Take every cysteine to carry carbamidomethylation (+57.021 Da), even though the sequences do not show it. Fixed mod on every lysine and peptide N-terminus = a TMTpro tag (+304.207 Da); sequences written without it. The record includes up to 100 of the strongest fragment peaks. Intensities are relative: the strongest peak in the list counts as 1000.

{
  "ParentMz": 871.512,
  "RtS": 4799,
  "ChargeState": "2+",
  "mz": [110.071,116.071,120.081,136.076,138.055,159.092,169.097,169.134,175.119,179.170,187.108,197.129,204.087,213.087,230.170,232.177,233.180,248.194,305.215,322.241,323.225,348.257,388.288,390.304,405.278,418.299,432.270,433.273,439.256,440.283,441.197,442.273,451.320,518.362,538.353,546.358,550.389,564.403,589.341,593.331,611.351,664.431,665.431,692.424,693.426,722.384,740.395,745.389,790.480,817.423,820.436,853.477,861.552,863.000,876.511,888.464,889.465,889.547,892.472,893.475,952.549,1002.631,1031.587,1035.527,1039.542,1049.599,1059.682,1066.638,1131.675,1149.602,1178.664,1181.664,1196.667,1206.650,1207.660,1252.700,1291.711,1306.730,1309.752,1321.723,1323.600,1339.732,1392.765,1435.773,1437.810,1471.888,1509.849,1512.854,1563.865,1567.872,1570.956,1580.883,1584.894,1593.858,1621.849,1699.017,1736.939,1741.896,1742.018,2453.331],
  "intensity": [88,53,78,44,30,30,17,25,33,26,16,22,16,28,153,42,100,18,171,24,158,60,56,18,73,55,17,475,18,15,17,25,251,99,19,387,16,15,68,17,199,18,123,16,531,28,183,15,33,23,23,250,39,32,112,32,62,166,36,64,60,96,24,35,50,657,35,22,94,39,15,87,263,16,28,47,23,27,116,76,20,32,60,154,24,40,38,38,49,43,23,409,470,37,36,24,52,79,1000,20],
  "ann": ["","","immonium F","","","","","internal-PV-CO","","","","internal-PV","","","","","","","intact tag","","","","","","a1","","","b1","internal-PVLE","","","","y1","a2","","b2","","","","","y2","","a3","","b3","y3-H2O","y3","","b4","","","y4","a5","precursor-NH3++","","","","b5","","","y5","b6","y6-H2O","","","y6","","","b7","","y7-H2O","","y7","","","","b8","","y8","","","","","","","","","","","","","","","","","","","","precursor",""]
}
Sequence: QIFPVLECK
Estimated confidence: 99%
Bond coverage: 8 of 8; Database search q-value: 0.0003; Source protein: ATP-dependent RNA helicase SUPV3L1, mitochondrial (Supv3l1, Q5EBA1); Position in protein: 168-176

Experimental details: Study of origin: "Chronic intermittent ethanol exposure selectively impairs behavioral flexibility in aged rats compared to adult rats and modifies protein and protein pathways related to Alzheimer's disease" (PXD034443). The sample was taken from Rattus norvegicus. Enzyme: trypsin. Which instrument? Q Exactive HF.